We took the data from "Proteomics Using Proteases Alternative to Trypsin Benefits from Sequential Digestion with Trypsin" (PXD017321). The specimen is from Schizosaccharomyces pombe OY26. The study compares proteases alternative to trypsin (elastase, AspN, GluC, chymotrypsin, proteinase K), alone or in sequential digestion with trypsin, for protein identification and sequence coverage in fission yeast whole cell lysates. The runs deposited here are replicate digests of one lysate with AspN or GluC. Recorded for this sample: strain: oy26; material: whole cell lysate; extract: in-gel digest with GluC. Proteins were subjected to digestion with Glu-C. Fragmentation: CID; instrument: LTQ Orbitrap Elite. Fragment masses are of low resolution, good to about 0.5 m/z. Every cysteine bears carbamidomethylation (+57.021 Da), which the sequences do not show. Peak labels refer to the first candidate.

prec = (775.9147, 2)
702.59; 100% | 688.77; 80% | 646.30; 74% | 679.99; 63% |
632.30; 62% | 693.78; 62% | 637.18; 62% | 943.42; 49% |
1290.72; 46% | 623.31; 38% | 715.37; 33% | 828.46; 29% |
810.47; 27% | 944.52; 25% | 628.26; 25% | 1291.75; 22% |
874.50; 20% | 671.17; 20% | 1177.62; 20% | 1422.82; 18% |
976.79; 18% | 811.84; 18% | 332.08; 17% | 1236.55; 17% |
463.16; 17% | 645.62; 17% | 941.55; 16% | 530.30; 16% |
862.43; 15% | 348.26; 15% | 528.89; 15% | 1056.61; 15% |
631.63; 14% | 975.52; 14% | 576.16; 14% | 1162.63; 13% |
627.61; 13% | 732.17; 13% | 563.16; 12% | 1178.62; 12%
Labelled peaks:
530.30 → b4
646.30 → b11^2+
702.59 → b12^2+
715.37 → b6
810.47 → b7-H2O
828.46 → b7
943.42 → b8
944.52 → b8 iso1
1177.62 → b10
1178.62 → b10 iso1
1236.55 → y11
1290.72 → b11
1291.75 → b11 iso1
1422.82 → y12
Likeliest peptide: KWNTGKLDSFLIE, firm
Modified residues: none | Precursor error: +0.5 ppm | Explained intensity: 42% | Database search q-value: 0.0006 | Protein: 6-phosphogluconate dehydrogenase, decarboxylating (SPBC660.16, P78812) | Organism: Schizosaccharomyces pombe